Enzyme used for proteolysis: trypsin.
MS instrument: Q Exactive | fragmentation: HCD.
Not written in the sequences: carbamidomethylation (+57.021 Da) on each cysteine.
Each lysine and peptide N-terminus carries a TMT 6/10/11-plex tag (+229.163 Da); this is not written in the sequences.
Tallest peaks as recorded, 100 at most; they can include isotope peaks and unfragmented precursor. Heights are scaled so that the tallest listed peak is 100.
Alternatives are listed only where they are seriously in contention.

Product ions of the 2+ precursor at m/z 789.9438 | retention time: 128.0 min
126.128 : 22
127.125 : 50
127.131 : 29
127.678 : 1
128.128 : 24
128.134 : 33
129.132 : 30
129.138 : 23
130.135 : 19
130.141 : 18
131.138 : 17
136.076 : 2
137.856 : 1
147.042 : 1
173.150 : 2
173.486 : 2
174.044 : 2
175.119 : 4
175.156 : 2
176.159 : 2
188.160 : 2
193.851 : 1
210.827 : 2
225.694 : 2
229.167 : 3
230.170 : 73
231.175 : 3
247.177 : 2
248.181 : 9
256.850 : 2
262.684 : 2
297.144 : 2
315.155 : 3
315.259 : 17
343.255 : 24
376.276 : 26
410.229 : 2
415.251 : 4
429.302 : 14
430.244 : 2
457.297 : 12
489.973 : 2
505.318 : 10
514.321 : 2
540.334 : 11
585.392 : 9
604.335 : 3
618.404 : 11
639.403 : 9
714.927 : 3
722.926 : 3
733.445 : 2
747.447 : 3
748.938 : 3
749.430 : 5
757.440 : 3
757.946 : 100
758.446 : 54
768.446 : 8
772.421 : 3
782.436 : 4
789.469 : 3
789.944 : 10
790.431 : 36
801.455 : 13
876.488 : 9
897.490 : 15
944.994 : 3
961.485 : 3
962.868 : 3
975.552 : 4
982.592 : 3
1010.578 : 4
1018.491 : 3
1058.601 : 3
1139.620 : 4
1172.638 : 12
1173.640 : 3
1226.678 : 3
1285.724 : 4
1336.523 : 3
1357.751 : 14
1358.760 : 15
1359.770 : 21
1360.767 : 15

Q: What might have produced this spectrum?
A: INM[Oxidation]VEELEK, probability 99%

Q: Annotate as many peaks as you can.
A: 757.95 is p-CH4SO 2+, 230.17 is intact tag, 758.45 is p-CH4SO 2+ isotope, 127.13 is reporter, 128.13 is reporter, 129.13 is reporter, 127.13 is reporter, 376.28 is y1, 343.26 is b1, 128.13 is reporter, 129.14 is reporter, 126.13 is reporter, 130.14 is reporter, 130.14 is reporter, 315.26 is a1, 131.14 is reporter, 897.49 is b6-CH4SO, 429.30 is a2, 457.30 is b2, 1172.64 is y8-CH4SO, 618.40 is y3, 540.33 is b3-CH4SO, 789.94 is p 2+, 505.32 is y2, 639.40 is b4-CH4SO, 876.49 is y5, 768.45 is b5-CH4SO, 975.55 is y6, 1139.62 is b8-CH4SO, 1010.58 is b7-CH4SO, 747.45 is y4, 1173.64 is y8-CH4SO isotope, 604.34 is b3, 961.49 is b6, 231.18 is intact tag isotope

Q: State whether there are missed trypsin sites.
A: The peptide contains none.